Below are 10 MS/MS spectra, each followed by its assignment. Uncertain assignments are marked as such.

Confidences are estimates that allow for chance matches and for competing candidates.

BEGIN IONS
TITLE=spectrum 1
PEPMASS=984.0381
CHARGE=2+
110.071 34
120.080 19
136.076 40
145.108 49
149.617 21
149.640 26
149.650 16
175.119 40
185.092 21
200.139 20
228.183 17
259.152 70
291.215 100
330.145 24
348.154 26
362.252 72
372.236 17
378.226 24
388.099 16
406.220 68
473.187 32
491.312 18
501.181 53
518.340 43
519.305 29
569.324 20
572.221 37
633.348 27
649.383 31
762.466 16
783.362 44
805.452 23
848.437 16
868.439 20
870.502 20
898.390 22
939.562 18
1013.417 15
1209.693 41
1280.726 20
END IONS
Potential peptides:
- (itraq4)-NFINTNAADVIMGVAK(itraq4) picked at isotope +1 [0.99]
Share of listed intensity explained: 46%; Source protein: Enkurin (Enkur, Q6SP97); Position in protein: 104-119; Organism: Mus musculus
Assigned peaks:
120.08  imm. F
145.11  intact tag
259.15  b1
291.22  y1
362.25  y2
378.23  a2
406.22  b2
491.31  a3
518.34  y4
519.31  b3
633.35  b4
649.38  y5
762.47  y6
848.44  b6

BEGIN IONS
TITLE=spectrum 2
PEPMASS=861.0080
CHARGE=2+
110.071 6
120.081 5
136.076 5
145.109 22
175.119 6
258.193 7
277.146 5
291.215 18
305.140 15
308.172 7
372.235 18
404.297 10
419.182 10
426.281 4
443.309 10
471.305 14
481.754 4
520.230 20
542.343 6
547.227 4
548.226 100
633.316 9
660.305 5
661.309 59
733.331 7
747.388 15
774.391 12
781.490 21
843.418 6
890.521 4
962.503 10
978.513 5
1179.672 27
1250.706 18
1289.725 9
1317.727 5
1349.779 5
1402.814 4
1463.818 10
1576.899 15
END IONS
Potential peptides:
- (itraq4)-LNVAPVSDIIEIK(itraq4) plus a sodium ion in place of a proton (+21.982 Da), site not determined [0.90]
Source protein: Electron transfer flavoprotein subunit alpha, mitochondrial (Etfa, Q99LC5); Position in protein: 127-139; Organism: Mus musculus
Assigned peaks:
145.11  intact tag
258.19  b1
291.22  y1
372.24  b2
404.30  y2
443.31  a3
471.31  b3
542.34  b4
781.49  y5
1179.67  y9
1250.71  y10
1289.73  a11
1317.73  b11
1349.78  y11
1463.82  y12

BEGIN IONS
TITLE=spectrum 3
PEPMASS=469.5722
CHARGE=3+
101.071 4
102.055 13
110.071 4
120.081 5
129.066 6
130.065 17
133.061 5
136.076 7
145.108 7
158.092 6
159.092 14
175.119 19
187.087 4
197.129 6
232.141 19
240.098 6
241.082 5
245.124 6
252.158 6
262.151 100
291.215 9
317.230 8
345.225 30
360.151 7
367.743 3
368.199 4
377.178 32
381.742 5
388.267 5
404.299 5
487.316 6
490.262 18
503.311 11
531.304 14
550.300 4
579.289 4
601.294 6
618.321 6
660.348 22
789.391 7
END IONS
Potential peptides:
- (itraq4)-SIWEEQIN(deam)SR [0.99]
Share of listed intensity explained: 76%; Source protein: DnaJ homolog subfamily C member 10 (Dnajc10, Q9DC23); Position in protein: 757-766; Organism: Mus musculus
Assigned peaks:
101.07  imm. Q
102.06  imm. E
145.11  intact tag
158.09  y1-NH3
159.09  imm. W
175.12  y1
232.14  b1
245.12  y2-NH3
262.15  y2
317.23  a2
345.23  b2
360.15  y3-NH3
377.18  y3
490.26  y4
503.31  a3
531.30  b3
579.29  y9-H2O++
601.29  y5-NH3
618.32  y5
660.35  b4
789.39  b5

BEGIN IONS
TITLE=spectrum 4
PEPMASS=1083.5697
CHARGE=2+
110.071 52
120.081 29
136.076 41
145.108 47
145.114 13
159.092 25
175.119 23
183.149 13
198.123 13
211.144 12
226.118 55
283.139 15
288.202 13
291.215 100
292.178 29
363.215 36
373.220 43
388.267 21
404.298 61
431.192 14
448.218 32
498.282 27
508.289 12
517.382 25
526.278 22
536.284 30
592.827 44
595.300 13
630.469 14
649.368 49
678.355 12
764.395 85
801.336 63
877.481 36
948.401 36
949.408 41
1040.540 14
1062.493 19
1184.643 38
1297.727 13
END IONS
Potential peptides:
- (itraq4)-FAYC(cam)DFIQSC(cam)VLLLK(itraq4) picked at isotope +1 [0.95]
Share of listed intensity explained: 45%; Source protein: EF-hand calcium-binding domain-containing protein 6 (Efcab6, Q6P1E8); Position in protein: 1394-1408; Organism: Mus musculus
Assigned peaks:
120.08  imm. F
136.08  imm. Y
145.11  intact tag
291.22  y1
292.18  b1
363.22  b2
404.30  y2
498.28  a3
517.38  y3
526.28  b3
630.47  y4
801.34  b5
948.40  b6
949.41  b6 iso1

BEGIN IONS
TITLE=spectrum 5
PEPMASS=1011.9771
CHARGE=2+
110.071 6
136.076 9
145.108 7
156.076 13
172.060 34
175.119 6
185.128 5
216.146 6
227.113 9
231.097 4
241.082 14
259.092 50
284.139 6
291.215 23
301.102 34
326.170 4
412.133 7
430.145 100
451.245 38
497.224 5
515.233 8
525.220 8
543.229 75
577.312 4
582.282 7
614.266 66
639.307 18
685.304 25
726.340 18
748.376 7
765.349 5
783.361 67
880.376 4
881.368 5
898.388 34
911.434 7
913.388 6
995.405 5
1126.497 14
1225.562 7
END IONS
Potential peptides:
- (itraq4)-AVFDGNYYYYLPWAH [0.80]
- other [0.20]
Assigned peaks:
110.07  imm. H
136.08  imm. Y
145.11  intact tag
156.08  y1
216.15  b1
227.11  y2
577.31  b4
748.38  b6
911.43  b7

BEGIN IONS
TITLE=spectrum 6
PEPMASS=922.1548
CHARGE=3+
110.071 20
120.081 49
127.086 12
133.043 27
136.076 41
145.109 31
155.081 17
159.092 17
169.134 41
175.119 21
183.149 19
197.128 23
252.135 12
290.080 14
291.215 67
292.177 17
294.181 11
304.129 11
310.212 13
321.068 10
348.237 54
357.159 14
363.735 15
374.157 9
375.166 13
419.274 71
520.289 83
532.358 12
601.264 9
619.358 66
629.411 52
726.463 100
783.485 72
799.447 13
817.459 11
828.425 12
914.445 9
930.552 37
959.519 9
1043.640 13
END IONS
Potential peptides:
- FSSAVGLTTIVEC(cam)C(cam)PVLFGPPLAGK(itraq4) [0.90]
Share of listed intensity explained: 69%; Source protein: Monocarboxylate transporter 2 (Slc16a7, O70451); Position in protein: 370-394; Organism: Mus musculus
Assigned peaks:
120.08  imm. F
127.09  internal-GP-CO
133.04  imm. C(cam)
145.11  intact tag
155.08  internal-GP
169.13  internal-PV-CO
197.13  internal-PV
252.14  internal-GPP
290.08  internal-EC(cam)
291.22  y1
304.13  b3-H2O
310.21  internal-PVL
321.07  internal-C(cam)C(cam)
348.24  y2
357.16  internal-C(cam)PV
363.74  y6++
375.17  b4-H2O
419.27  y3
532.36  y4
629.41  y5
726.46  y6
783.49  y7
930.55  y8
959.52  b10-H2O
1043.64  y9

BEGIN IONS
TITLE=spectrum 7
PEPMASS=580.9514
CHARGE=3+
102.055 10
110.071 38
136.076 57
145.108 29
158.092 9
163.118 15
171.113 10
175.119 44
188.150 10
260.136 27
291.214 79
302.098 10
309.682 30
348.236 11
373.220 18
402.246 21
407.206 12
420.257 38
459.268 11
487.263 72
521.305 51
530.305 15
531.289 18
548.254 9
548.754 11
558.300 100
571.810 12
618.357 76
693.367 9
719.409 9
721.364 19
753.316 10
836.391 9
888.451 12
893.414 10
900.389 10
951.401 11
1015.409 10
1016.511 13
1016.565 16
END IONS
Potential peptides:
- (itraq4)-DINAYN(deam)GETPTEK(itraq4) [0.90]
Share of listed intensity explained: 73%; Source protein: Peroxiredoxin-6 (Prdx6, O08709); Position in protein: 85-97; Organism: Mus musculus
Assigned peaks:
102.06  imm. E
136.08  imm. Y
145.11  intact tag
260.14  b1
291.21  y1
302.10  internal-N(deam)GE
309.68  y4++
373.22  b2
402.25  y2-H2O
420.26  y2
459.27  a3
487.26  b3
521.31  y3
530.31  a4
558.30  b4
618.36  y4
693.37  a5
719.41  y5
721.36  b5
836.39  b6
888.45  y7-NH3
893.41  b7

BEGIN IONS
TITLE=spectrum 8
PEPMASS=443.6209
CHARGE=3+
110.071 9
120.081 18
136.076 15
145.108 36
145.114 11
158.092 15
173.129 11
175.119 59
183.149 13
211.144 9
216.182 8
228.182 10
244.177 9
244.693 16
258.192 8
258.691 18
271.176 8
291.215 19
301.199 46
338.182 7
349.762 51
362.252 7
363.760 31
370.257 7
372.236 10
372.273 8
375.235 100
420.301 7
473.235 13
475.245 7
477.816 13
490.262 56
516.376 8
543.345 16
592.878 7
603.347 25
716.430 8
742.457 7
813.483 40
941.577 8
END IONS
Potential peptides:
- (itraq4)-VK(itraq4)PLLN(deam)SIR [0.99]
Share of listed intensity explained: 65%; Source protein: Myosin-9 (Myh9, Q8VDD5); Position in protein: 834-842; Organism: Mus musculus
Assigned peaks:
145.11  intact tag
158.09  y1-NH3
175.12  y1
183.15  internal-PL-CO
211.14  internal-PL
216.18  a1
244.18  b1
258.69  b2++
271.18  y2-NH3
363.76  b4++
370.26  internal-K(itraq4)P
375.24  y3
420.30  b5++
473.24  y4-NH3
477.82  b6++
490.26  y4
516.38  b2
543.35  y8++
603.35  y5
716.43  y6
813.48  y7

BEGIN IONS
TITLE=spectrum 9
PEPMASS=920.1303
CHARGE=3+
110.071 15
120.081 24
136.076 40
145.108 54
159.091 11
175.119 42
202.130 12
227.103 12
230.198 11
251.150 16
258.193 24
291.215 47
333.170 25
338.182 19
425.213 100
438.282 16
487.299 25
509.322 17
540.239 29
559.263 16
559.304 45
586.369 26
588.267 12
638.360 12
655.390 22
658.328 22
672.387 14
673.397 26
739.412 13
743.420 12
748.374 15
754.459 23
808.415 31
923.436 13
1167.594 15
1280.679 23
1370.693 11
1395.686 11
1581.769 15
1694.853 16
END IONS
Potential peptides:
- (itraq4)-LTQVSVGQTSVYALDEN(deam)GNLWYR [0.85]
- other [0.15]
Share of listed intensity explained: 39%; Source protein: Tectonin beta-propeller repeat-containing protein 1 (Tecpr1, Q80VP0); Position in protein: 1041-1063; Organism: Mus musculus
Assigned peaks:
136.08  imm. Y
145.11  intact tag
159.09  imm. W
175.12  y1
230.20  a1
258.19  b1
338.18  y2
487.30  b3
586.37  b4
655.39  b5-H2O
673.40  b5
754.46  b6-H2O
808.42  y6
923.44  y7

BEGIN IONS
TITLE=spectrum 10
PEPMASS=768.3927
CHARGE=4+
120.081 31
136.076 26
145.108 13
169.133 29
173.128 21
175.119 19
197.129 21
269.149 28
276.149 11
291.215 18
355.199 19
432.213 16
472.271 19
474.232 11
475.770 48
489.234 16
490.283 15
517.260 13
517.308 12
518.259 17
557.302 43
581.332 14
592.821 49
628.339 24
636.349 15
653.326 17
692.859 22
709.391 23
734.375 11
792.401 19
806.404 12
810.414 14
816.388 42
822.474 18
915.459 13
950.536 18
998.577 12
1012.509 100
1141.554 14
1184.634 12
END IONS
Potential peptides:
- (itraq4)-WLHQIQYAAETSGVSLEPVYTETFR picked at isotope +1 [0.99]
Share of listed intensity explained: 73%; Source protein: EF-hand calcium-binding domain-containing protein 5 (Efcab5, A0JP43); Position in protein: 885-909; Organism: Mus musculus
Assigned peaks:
120.08  imm. F
136.08  imm. Y
145.11  intact tag
169.13  internal-PV-CO
175.12  y1
197.13  internal-PV
355.20  b4++
475.77  b6++
489.23  internal-EPVY
557.30  b7++
581.33  b3
592.82  b8++
628.34  b9++
653.33  y5
692.86  b10++
709.39  b4
734.38  b11-H2O++
806.40  b13-H2O++
816.39  y6
822.47  b5
915.46  y7
950.54  b6
1012.51  y8
1141.55  y9
1184.63  b8

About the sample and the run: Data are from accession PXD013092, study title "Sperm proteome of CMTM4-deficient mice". The biological material was derived from Mus musculus. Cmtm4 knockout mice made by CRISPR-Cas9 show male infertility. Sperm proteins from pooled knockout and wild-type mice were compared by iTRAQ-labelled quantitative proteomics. Conditions of this sample: material: sperm; itraq mix: Cmtm4 knockout and wild type. Protein digestion was performed with trypsin. The mass spectrometer used for acquisition was Q Exactive.